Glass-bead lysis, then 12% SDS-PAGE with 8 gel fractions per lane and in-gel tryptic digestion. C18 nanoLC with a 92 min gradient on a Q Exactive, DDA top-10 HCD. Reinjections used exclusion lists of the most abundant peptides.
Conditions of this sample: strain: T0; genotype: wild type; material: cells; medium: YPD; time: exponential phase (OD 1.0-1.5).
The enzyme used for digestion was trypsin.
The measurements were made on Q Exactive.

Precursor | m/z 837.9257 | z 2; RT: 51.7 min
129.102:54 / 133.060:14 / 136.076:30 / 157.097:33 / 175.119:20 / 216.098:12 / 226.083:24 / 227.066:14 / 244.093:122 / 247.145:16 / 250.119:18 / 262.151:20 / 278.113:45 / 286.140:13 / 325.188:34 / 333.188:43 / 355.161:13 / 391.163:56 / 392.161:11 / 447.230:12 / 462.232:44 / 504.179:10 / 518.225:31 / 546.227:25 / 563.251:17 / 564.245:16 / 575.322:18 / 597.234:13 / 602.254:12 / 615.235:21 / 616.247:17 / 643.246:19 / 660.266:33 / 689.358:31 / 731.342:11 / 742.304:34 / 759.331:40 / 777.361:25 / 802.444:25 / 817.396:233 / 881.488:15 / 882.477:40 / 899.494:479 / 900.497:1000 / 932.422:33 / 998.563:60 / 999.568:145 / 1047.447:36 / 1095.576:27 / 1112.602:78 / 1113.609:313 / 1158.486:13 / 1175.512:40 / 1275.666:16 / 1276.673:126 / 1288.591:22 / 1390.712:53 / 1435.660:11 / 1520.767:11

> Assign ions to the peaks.
175.119 y1 +R | 262.151 y2 +S | 333.188 y3 +A | 462.232 y4 +E | 689.358 y6 +NI | 802.444 y7 +L | 899.494 y8 +P | 998.563 y9 +V | 1112.602 y10 +N | 1275.666 y11 +Y | 157.097 b2 +GV | 286.140 b3 +E | 563.251 b5 +NY | 881.488 y8-H2O | 882.477 y8-NH3 | 1095.576 y10-NH3 | 660.266 b6-NH3 | 759.331 b7-NH3 | 129.102 a2 | 325.188 internal PLN | 136.076 immonium Y

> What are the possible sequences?
GVENYNVPLNIEASR
Estimated confidence: almost certain, 99%

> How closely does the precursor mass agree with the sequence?
Using the theoretical m/z of 837.9259, one obtains an error of -0.3 ppm.

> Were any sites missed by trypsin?
None.